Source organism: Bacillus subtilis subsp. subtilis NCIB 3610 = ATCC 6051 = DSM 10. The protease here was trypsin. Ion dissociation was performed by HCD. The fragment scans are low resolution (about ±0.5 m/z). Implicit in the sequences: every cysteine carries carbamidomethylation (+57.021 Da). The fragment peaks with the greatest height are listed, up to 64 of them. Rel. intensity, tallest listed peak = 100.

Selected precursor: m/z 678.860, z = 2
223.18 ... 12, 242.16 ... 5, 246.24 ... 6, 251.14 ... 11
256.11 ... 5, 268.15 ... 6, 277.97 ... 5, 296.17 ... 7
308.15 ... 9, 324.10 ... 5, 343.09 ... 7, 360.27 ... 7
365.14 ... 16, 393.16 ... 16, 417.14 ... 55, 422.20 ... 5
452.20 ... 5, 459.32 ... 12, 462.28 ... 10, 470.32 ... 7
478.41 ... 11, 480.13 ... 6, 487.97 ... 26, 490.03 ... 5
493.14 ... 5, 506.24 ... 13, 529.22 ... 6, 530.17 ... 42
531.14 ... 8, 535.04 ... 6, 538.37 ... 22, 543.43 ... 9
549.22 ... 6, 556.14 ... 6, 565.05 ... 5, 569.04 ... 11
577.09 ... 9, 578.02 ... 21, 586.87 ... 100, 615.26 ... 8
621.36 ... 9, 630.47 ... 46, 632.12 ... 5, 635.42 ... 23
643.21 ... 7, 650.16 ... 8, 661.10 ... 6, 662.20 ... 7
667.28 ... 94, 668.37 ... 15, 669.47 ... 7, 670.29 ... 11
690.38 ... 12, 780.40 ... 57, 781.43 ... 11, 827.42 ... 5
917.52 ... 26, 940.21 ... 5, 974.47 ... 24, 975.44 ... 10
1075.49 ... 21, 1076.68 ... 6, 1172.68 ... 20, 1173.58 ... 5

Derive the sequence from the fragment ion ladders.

The precursor appears at m/z 678.860 with charge 2+; its neutral mass is 1355.705 Da.

Take water plus a proton (19.018) as the start and read the y series from the C-terminus:
y2 246.24: +227.22 = a gap, perhaps A + R, or K/Q + V, or L/I + N
y3 360.27: +114.03 = N
y4 417.14: +56.87 = G
y5 530.17: +113.03 = L/I
y6 667.28: +137.11 = H
y7 780.40: +113.12 = L/I
y8 917.52: +137.12 = H
y9 974.47: +56.95 = G
y10 1075.49: +101.02 = T
y11 1172.68: +97.19 = P
Mass difference, last y ion to MH+: 184.03 = a gap, perhaps A + L/I, or P + S

b series | from N-terminus | start H+ (1.007):
b ion 577.09: +576.08 = unidentified residues
b ion 690.38: +113.29 = L/I
b ion 827.42: +137.04 = H

Result: <184.03>PTGHLHLGN<227.22>, incomplete where a mass is shown. Mass does not tell L from I, so L stands for either.

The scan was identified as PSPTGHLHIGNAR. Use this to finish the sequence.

184.03 Da is PS, whose residues add up to 184.085.
227.22 Da is AR, whose residues add up to 227.138.
Peptide mass: 1355.706 Da (calculated).

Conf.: 0.99
Annotated peaks: y2 = 246.24 | y3 = 360.27 | y4 = 417.14 | y5 = 530.17 | y6 = 667.28 | y7 = 780.40 | y8 = 917.52 | y8²⁺ = 459.32 | y9 = 974.47 | y9²⁺ = 487.97 | y10 = 1075.49 | y10²⁺ = 538.37 | y11 = 1172.68 | y11²⁺ = 586.87 | y12²⁺ = 630.47 | b6 = 577.09 | b7 = 690.38 | b8 = 827.42 | y3-NH3 = 343.09 | y12-H2O²⁺ = 621.36 | b4-H2O = 365.14 | b5-H2O = 422.20 | a6 = 549.22 | y5 iso1 = 531.14 | y6 iso1 = 668.37 | y7 iso1 = 781.43 | y9 iso1 = 975.44 | y10 iso1 = 1076.68 | y11 iso1 = 1173.58